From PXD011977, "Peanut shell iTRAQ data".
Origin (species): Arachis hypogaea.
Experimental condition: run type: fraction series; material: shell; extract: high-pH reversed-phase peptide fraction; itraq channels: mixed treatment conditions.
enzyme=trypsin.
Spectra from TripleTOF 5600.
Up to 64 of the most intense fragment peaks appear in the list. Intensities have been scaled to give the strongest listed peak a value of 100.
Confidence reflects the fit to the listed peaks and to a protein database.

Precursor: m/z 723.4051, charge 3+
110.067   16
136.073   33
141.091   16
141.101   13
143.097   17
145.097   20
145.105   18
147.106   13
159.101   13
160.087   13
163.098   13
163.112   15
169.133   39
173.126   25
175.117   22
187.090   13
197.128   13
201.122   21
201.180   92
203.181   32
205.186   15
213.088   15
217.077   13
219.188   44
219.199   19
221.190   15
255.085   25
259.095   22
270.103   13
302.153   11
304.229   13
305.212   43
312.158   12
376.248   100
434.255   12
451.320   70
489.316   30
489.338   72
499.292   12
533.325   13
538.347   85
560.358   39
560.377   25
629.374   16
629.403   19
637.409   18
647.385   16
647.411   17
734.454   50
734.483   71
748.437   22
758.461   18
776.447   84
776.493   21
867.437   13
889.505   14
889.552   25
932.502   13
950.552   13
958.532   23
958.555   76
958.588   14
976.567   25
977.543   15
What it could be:
1. [iTRAQ8plex]-AIASELSLEDTPVSK[iTRAQ8plex], very high, 99%
PTMs: an iTRAQ 8-plex tag on the N-terminus and an iTRAQ 8-plex tag on K15; Calculated mass: 2167.2197 Da; Precursor error: -12.1 ppm; Observed mass: 2167.193 Da; Order not fixed by the main ion series: L8-E9, D10-T11
Marked peaks:
mz,ion
305.212,intact tag
376.248,b(1)
451.320,y(1)
489.338,b(2)
538.347,y(2)
560.377,b(3)
629.403,b(4)-H2O
637.409,y(3)
647.411,b(4)
734.483,y(4)
776.447,b(5)
889.552,b(6)
950.552,y(6)
958.555,b(7)-H2O
976.567,b(7)